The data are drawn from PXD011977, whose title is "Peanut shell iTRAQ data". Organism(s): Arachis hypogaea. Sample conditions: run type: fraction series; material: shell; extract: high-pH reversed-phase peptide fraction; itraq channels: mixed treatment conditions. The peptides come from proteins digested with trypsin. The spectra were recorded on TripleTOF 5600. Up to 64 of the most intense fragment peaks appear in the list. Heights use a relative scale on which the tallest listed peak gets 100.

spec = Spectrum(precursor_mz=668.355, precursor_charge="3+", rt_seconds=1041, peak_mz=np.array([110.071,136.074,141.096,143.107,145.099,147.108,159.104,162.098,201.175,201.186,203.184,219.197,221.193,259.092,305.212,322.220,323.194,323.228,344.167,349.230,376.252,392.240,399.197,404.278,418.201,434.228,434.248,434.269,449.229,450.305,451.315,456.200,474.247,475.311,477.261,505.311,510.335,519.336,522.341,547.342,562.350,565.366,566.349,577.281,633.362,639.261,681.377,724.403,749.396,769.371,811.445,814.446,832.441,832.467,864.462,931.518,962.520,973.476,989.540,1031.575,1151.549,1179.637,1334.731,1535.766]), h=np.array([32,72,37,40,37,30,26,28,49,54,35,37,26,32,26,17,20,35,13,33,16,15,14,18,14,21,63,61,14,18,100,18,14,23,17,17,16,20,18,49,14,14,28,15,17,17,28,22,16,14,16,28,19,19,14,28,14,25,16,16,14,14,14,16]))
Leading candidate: (+304.21)-EIPSTVVYEDDK(+304.21) (prob. 0.99)
Modified residues: an iTRAQ 8-plex tag on the N-terminus and an iTRAQ 8-plex tag on K12 | Calculated mass: 2002.0720 Da
Explained peaks:
136.074 imm Y
305.212 tag ion
434.248 b1
451.315 y1
519.336 a2
547.342 b2
566.349 y2
681.377 y3
814.446 b5-H2O
832.467 b5
973.476 y5